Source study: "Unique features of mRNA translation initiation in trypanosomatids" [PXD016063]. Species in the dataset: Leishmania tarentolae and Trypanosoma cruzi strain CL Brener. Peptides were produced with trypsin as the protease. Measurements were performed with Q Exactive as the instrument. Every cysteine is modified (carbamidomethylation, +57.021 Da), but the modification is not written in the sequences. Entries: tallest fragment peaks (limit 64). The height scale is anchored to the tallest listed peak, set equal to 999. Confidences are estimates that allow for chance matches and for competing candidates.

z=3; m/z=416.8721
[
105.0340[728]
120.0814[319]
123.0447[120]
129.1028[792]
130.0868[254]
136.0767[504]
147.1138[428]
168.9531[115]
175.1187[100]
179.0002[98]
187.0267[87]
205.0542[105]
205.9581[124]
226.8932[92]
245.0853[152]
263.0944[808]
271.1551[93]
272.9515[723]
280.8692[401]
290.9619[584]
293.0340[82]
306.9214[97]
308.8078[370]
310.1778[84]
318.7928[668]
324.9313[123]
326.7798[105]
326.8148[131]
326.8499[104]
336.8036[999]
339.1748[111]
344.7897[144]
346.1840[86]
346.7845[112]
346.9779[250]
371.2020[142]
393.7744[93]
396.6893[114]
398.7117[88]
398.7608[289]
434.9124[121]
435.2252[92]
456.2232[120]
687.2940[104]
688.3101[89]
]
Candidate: NRYKDDFYK (confidence 99%)
PTMs: none | Elemental formula: C57H81N15O17 | Error: +0.8 ppm | Bond coverage: 6 of 8 | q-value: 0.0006 | Precursor neutral mass: 1247.594 Da | Stretches of unproven order: N1-R2, Y3-K4
Fragment matches:
imm. F: 120.0814
y1-H2O: 129.1028
y1-NH3: 130.0868
b2^2+: 136.0767
y1: 147.1138
b2: 271.1551
y2: 310.1778
b5^2+: 339.1748
b6^2+: 396.6893
y5: 687.2940